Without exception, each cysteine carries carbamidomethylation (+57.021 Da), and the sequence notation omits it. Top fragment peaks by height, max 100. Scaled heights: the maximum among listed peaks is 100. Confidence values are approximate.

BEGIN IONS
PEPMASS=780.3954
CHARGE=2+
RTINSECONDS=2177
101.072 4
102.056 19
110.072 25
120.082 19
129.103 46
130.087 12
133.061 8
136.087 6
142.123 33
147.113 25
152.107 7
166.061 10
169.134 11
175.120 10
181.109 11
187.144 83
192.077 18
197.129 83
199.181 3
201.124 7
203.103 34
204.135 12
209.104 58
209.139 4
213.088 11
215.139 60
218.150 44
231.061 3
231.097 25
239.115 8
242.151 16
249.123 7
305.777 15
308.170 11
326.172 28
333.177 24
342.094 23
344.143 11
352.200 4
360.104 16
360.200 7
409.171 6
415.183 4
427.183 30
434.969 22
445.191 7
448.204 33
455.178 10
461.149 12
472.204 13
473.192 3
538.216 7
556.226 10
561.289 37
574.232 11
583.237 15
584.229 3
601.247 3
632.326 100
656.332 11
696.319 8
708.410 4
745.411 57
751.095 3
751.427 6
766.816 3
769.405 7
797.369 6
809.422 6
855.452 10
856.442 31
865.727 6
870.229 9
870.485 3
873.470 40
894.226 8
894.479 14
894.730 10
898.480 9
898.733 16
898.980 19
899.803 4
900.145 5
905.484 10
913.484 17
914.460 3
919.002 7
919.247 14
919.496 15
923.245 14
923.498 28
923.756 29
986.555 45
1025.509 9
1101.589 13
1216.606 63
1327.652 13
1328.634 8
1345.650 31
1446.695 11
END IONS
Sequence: ITEN[Deamidated]DIQIALDDAK
Certainty: firm
Formula: C66H110N16O27; Intensity explained: 61%; Protein: Apolipoprotein B-100 (APOB, P04114)
Ions assigned: y1 = 147.11, y2 = 218.15, y3 = 333.18, y4 = 448.20, y5 = 561.29, y6 = 632.33, y7 = 745.41, y8 = 873.47, y9 = 986.56, y10 = 1101.59, y11 = 1216.61, y12 = 1345.65, y13 = 1446.70, b2 = 215.14, b5 = 574.23, y1-H2O = 129.10, y1-NH3 = 130.09, y2-NH3 = 201.12, y8-H2O = 855.45, y8-NH3 = 856.44, y12-NH3 = 1328.63, b2-H2O = 197.13, b3-H2O = 326.17, b5-H2O = 556.23, b7-H2O = 797.37, a2 = 187.14, int TE-CO = 203.10, int TE-H2O = 213.09, int N[Deamidated]D = 231.06, int TE = 231.10, int IQ = 242.15, int EN[Deamidated]D-H2O = 342.09, int N[Deamidated]DI = 344.14, int EN[Deamidated]D = 360.10, int ALDD = 415.18, int TEN[Deamidated]D = 461.15, int N[Deamidated]DIQ = 472.20, int EN[Deamidated]DI = 473.19, imm(Q) = 101.07, imm(E) = 102.06

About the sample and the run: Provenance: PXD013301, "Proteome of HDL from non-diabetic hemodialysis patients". The sample under study is from Homo sapiens. Proteins were subjected to digestion with trypsin. The mass spectrometer was Q Exactive.